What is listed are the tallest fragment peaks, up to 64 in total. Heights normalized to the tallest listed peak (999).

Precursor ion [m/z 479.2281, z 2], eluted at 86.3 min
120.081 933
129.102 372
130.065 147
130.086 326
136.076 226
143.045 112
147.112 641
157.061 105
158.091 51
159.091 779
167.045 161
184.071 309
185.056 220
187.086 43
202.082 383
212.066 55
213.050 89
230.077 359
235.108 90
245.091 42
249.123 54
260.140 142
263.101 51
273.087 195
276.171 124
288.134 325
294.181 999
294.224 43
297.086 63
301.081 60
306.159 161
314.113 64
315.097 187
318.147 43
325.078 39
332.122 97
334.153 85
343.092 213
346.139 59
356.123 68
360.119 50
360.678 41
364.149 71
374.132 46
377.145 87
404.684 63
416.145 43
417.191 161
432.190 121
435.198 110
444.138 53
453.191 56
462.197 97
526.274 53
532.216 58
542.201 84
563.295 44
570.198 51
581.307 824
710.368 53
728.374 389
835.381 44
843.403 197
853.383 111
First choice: NDFTWFK, very high, 99%
Modifications: none; Calculated mass: 956.4392 Da; Mass error: +2.5 ppm; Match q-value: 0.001; Organism: Homo sapiens; Residues the ladder does not order: T4-W5
Peaks accounted for: 120.08 -> immonium F | 129.10 -> y1-H2O | 130.09 -> y1-NH3 | 147.11 -> y1 | 159.09 -> immonium W | 202.08 -> a2 | 212.07 -> b2-H2O | 213.05 -> b2-NH3 | 230.08 -> b2 | 235.11 -> int. DF-CO | 249.12 -> int. FT | 260.14 -> int. TW-CO | 263.10 -> int. DF | 276.17 -> y2-H2O | 288.13 -> int. TW | 294.18 -> y2 | 306.16 -> int. WF-CO | 334.15 -> int. WF | 346.14 -> int. DFT-H2O | 360.12 -> b3-NH3 | 364.15 -> int. DFT | 377.15 -> b3 | 417.19 -> int. FTW-H2O | 435.20 -> int. FTW | 563.30 -> y4-H2O | 581.31 -> y4 | 710.37 -> y5-H2O | 728.37 -> y5 | 843.40 -> y6

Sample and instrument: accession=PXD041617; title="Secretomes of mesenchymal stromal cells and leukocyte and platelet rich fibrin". Sample: Homo sapiens. Conditioned media (48 h supplement-free culture or L-PRF), 3 kDa ultrafiltration, BCA assay, 10 µg protein trypsin digested; 0.5 µg peptides on Ultimate 3000 nano-LC with Orbitrap Exploris 480, label-free quantitation. Recorded for this sample: material: L-PRF conditioned medium; extract: conditioned medium, 3 kDa ultrafiltration. Protease for the digest: trypsin. Fragmentation = HCD.